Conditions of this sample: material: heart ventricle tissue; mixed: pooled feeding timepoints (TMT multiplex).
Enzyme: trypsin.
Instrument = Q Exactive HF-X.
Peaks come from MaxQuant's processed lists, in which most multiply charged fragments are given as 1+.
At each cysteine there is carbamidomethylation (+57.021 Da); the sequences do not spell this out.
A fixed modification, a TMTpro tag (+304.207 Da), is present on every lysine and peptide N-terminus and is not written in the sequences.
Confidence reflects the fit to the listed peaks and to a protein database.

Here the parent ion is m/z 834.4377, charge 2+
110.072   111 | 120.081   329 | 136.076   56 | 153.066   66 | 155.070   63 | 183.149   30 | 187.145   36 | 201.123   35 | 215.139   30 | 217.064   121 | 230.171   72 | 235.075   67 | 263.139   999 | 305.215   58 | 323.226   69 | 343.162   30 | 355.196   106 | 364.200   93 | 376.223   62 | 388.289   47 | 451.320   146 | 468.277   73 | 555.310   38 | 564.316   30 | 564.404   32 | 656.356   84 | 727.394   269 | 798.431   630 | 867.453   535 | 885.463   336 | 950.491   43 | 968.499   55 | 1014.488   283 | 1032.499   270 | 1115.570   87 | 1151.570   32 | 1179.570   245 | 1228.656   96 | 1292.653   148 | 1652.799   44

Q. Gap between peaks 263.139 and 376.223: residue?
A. Between the peaks lies a gap of 113.084, matching leucine or isoleucine (L/I), for which the residue mass is 113.084.

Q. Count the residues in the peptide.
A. 12 amino acid residues.

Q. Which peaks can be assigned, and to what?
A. y2 +PF = 263.139, y3 +L = 376.223, b1 +Y = 468.277, b2 +S = 555.310, b3 +T = 656.356, b4 +A = 727.394, b5 +A = 798.431, b6 +S = 885.463, b7 +M[+15.9949] = 1032.499, b8 +F = 1179.570, b9 +L = 1292.653, b6-H2O = 867.453, b7-CH4SO = 968.499, b7-H2O = 1014.488, b8-CH4SO = 1115.570, b9-CH4SO = 1228.656, a8 = 1151.570, int SM[+15.9949]-H2O = 217.064, int SM[+15.9949] = 235.075, imm(F) = 120.081, imm(Y) = 136.076, whole tag = 305.215

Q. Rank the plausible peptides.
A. YSTAASM[+15.9949]FLLPF (99%)

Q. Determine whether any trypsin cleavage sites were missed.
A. No missed cleavages.

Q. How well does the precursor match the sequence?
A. By calculation the m/z is 834.4373, which means an error of +0.4 ppm.

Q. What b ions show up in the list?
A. b1, b2, b3, b4, b5, b6, b7, b8 and b9.